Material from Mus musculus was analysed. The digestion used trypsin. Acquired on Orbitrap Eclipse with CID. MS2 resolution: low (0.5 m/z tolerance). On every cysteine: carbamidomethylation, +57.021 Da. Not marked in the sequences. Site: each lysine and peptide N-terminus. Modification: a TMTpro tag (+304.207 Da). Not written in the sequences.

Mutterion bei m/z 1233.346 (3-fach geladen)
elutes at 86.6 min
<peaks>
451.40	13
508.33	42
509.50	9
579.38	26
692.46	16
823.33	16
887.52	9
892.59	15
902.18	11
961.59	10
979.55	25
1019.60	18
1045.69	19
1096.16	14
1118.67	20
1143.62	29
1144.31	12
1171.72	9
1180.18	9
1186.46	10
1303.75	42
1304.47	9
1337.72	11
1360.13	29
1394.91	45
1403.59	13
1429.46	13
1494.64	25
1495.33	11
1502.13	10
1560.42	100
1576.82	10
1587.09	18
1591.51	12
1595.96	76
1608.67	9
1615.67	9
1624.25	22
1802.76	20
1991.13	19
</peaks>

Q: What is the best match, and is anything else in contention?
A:
1. GFDQAPVVNESGAILGMVTLGNMLSSLLAGK	0.99

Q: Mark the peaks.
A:
| m/z | ion |
|---|---|
| 451.40 | y1 |
| 508.33 | y2 |
| 579.38 | y3 |
| 692.46 | y4 |
| 892.59 | y6 |
| 979.55 | y7 |
| 1337.72 | y10 |
| 1394.91 | y11 |
| 823.33 | b5 |
| 1019.60 | b7 |
| 1118.67 | b8 |
| 1576.82 | b13 |
| 1802.76 | b15 |
| 902.18 | b15++ |
| 1991.13 | b17 |
| 1045.69 | b18++ |
| 1096.16 | b19++ |
| 1303.75 | b23++ |
| 1360.13 | b24++ |
| 1403.59 | b25++ |
| 1560.42 | b28++ |
| 1624.25 | b30++ |
| 961.59 | y7-H2O |
| 1429.46 | y26-H2O++ |
| 1143.62 | b20-H2O++ |
| 1615.67 | b30-H2O++ |
| 1587.09 | b29-H2O++ or y29-NH3++ |
| 509.50 | y2 isotope |

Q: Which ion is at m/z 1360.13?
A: It is b24++ at m/z 1360.13: the first 24 residues (GFDQAPVVNESGAILGMVTLGNML), charge 2+.

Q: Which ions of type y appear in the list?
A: y1, y2, y3, y4, y6, y7, y10 and y11.

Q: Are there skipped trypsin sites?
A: Missed sites: 0.

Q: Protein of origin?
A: Cystathionine beta-synthase (Cbs, Q91WT9), residues 438 to 468.